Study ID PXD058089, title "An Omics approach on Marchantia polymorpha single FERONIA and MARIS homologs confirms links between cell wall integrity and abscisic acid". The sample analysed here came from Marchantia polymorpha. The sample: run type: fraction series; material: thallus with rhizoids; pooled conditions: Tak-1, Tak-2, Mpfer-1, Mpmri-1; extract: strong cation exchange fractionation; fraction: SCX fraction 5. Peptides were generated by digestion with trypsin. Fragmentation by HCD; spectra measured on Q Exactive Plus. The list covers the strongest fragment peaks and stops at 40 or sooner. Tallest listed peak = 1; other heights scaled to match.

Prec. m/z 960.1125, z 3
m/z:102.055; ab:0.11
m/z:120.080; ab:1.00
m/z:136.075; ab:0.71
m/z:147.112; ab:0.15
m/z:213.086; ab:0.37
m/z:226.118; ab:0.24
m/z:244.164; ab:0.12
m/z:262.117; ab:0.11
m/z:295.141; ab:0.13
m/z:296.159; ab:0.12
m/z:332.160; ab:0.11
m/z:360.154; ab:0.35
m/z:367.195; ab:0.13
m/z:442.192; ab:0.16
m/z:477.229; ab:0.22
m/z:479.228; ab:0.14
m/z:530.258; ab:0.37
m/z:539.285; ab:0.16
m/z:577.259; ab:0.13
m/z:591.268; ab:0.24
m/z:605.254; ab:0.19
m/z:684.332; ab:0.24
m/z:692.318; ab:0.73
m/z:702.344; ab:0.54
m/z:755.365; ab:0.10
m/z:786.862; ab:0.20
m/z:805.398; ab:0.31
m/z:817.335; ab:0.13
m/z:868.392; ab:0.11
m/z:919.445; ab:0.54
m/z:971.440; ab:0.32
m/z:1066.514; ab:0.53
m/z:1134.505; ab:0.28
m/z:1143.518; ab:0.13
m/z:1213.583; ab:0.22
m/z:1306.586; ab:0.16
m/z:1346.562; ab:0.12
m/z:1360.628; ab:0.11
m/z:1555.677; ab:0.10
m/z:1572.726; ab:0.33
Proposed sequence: ATPPTAYPQSEYPDFFFNITNSNEK (very strong, 99%)
Modified residues: none
Formula: C132H184N30O43
Error: +0.8 ppm
Intensity explained: 87%
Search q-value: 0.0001
Protein match: Chalcone synthase (AXG93_2964s1170, A0A176VIY9)
Measured neutral mass: 2877.316 Da
Identified fragments:
* 102.055 = Imm-E
* 120.080 = Imm-F
* 136.075 = Imm-Y
* 147.112 = y1
* 213.086 = internal PD
* 226.118 = internal PQ
* 262.117 = internal FN
* 295.141 = internal FF
* 296.159 = internal TPP
* 332.160 = internal AYP
* 360.154 = internal PDF
* 367.195 = b4
* 442.192 = internal PQSE
* 477.229 = y4
* 530.258 = internal PPTAY
* 539.285 = b6
* 591.268 = y5
* 605.254 = internal PQSEY
* 684.332 = b7-H2O
* 692.318 = y6
* 702.344 = b7
* 786.862 = y13++
* 805.398 = y7
* 868.392 = y14++
* 919.445 = y8
* 1066.514 = y9
* 1143.518 = b11
* 1213.583 = y10
* 1306.586 = b12
* 1360.628 = y11
* 1555.677 = y13-NH3
* 1572.726 = y13